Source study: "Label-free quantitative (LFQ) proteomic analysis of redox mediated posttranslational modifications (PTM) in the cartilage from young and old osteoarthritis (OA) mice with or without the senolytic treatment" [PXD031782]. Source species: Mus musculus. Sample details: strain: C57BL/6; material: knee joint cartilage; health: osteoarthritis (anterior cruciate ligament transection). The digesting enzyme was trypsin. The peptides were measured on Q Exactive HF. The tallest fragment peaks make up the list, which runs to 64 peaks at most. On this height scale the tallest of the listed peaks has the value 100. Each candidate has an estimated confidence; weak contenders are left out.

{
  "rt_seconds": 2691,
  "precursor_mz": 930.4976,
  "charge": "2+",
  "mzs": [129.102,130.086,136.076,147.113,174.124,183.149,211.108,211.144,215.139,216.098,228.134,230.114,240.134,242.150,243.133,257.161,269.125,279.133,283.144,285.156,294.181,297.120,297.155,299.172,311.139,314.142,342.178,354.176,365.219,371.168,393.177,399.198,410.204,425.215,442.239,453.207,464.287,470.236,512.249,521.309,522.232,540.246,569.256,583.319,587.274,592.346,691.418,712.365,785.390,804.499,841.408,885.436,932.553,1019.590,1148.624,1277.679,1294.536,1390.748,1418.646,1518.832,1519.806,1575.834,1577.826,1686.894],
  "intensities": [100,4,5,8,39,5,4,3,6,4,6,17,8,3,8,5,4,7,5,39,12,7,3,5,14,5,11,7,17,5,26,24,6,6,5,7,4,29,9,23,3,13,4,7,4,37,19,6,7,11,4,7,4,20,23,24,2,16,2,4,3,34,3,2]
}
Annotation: 147.113: y1+ +K; 294.181: y2+ +F; 365.219: y3+ +A; 464.287: y4+ +V; 521.309: y5+ +G; 592.346: y6+ +A; 691.418: y7+ +V; 804.499: y8+ +L; 932.553: y9+ +Q; 1019.590: y10+ +S; 1148.624: y11+ +E; 1277.679: y12+ +E; 1390.748: y13+ +L; 1575.834: y16+ +GGA; 285.156: b2+ +[Carbamidomethyl]-VQ; 342.178: b3+ +G; 399.198: b4+ +G; 470.236: b5+ +A; 583.319: b6+ +L; 712.365: b7+ +E; 841.408: b8+ +E; 130.086: y1-NH3+; 453.207: b5-NH3+; 129.102: a1+; 257.161: a2+; 442.239: a5+; 215.139: internal LE-CO; 216.098: internal SQ; 228.134: internal VAG; 242.150: internal QL; 243.133: internal LE; 299.172: internal GGAL
Leading candidate: [Carbamidomethyl]-VQGGALEESQLVAGVAFK
Estimated probability: 70%